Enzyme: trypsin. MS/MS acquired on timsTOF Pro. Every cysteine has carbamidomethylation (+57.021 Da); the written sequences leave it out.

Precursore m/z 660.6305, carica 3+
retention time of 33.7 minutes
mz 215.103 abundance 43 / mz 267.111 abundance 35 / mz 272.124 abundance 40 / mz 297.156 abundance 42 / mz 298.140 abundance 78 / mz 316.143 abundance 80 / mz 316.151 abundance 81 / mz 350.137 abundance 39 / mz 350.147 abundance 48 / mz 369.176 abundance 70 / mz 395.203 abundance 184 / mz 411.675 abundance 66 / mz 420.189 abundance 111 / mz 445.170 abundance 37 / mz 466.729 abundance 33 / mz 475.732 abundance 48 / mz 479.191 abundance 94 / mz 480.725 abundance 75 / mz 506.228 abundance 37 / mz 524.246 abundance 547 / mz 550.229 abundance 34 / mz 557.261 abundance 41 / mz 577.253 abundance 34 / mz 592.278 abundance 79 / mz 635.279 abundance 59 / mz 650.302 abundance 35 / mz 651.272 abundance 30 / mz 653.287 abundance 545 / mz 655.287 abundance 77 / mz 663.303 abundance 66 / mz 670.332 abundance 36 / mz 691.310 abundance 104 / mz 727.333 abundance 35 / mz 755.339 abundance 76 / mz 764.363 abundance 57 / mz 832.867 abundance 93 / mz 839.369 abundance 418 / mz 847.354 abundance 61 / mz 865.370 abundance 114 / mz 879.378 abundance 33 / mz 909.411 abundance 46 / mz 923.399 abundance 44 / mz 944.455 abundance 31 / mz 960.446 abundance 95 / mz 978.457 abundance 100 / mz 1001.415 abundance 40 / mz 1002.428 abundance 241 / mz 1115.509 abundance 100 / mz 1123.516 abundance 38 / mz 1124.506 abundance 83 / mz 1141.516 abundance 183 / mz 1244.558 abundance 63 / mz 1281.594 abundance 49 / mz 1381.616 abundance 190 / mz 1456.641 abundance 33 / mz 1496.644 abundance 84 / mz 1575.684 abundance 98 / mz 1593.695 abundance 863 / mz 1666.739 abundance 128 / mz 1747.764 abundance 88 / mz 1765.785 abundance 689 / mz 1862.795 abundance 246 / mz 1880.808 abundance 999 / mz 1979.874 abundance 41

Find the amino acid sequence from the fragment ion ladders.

The 3+ precursor at m/z 660.6305 corresponds to a neutral mass of 1978.870 Da.

y series, C-terminal residue first, counted from water plus a proton (19.018):
y ion 395.203: +376.185 = unidentified residues
y ion 524.246: +129.043 = E
y ion 653.287: +129.041 = E
y ion 839.369: +186.082 = W
y ion 1002.428: +163.059 = Y
y ion 1115.509: +113.081 = L/I
y ion 1244.558: +129.049 = E
y ion 1381.616: +137.058 = H
y ion 1496.644: +115.028 = D
y ion 1593.695: +97.051 = P
y ion 1765.785: +172.090 = tentatively A + T, order unknown
y ion 1880.808: +115.023 = D
From: last y ion; to: whole peptide (MH+); difference: 99.07 = V

b series (read from the N-terminus; start 1.007, a proton):
b2 215.103: +214.096 = tentatively D + V, order unknown
b3 316.151: +101.048 = T
b ion 865.370: +549.219 = unidentified residues
b ion 978.457: +113.087 = L/I
b ion 1141.516: +163.059 = Y
b ion 1456.641: +315.125 = tentatively E + W, order unknown

The complement of y 1593.695 lies 71.04 from b 316.151: A

Together the steps give VDTAPDHELYWEE[gap 376.185], with each open stretch written as its mass. Leu and Ile weigh the same, so both are written L.

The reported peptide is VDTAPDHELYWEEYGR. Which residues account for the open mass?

376.185 Da is YGR, whose residues add up to 376.186.
Its calculated mass is 1978.870 Da, and the precursor gives 1978.870.

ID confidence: 0.99
Labelled peaks: y15 (1880.808), y12 (1593.695), y14 (1765.785), y4 (524.246), y5 (653.287), y6 (839.369), y15-H2O (1862.795), y7 (1002.428), y10 (1381.616), y3 (395.203), b10 (1141.516), b8 (865.370), y6++ (420.189), y10++ (691.310), b9 (978.457), y8 (1115.509), y12-H2O (1575.684), b9-H2O (960.446), internal-YWE (479.191), y13++ (832.867), y14-H2O (1747.764), y11 (1496.644), b3 (316.151), internal-ELYW (592.278), b3-H2O (298.140), internal-PDHELY (755.339), b9-H2O++ (480.725), b4-H2O (369.176), y6-NH3++ (411.675), y9 (1244.558), b8-H2O (847.354), y5-H2O (635.279), internal-YW (350.147), b2 (215.103), parent (1979.874), internal-EYG (350.137), b10-H2O (1123.516), internal-WEE (445.170), internal-HE (267.111), b12 (1456.641)